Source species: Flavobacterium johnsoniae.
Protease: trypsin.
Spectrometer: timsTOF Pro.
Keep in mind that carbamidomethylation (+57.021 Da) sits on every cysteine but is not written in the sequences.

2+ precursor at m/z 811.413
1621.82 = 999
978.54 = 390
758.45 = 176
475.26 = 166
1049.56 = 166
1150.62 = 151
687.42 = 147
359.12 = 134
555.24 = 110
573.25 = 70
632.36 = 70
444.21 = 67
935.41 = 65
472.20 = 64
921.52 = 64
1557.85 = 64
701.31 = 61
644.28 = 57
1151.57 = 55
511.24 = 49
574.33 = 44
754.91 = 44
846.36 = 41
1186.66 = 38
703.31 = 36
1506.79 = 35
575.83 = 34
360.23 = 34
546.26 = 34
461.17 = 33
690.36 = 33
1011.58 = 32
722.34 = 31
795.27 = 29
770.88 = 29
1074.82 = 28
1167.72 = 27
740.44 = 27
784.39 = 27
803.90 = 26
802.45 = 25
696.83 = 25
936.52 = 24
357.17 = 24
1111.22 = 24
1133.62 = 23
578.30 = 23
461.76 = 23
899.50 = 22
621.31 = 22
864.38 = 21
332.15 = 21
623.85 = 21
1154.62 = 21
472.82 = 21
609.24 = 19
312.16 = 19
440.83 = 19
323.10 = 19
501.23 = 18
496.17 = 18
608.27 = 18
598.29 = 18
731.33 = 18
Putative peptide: DGADITAGYALVN(+0.98)GKR, probable
Formula: C69H112N20O25 | Calculated mass: 1620.8107 Da | Cleavages seen: 11 of 15 | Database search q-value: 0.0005 | Neutral mass: 1620.811 Da
Annotation: 360.23 -> y3+; 475.26 -> y4+; 574.33 -> y5+; 687.42 -> y6+; 758.45 -> y7+; 921.52 -> y8+; 978.54 -> y9+; 1049.56 -> y10+; 1150.62 -> y11+; 632.36 -> y12++; 1506.79 -> y15+; 359.12 -> b4+; 472.20 -> b5+; 573.25 -> b6+; 644.28 -> b7+; 701.31 -> b8+; 864.38 -> b9+; 935.41 -> b10+; 623.85 -> y12-NH3++; 555.24 -> b6-H2O+; 846.36 -> b9-H2O+; 444.21 -> a5+; 1621.82 -> p+; 357.17 -> internal GADI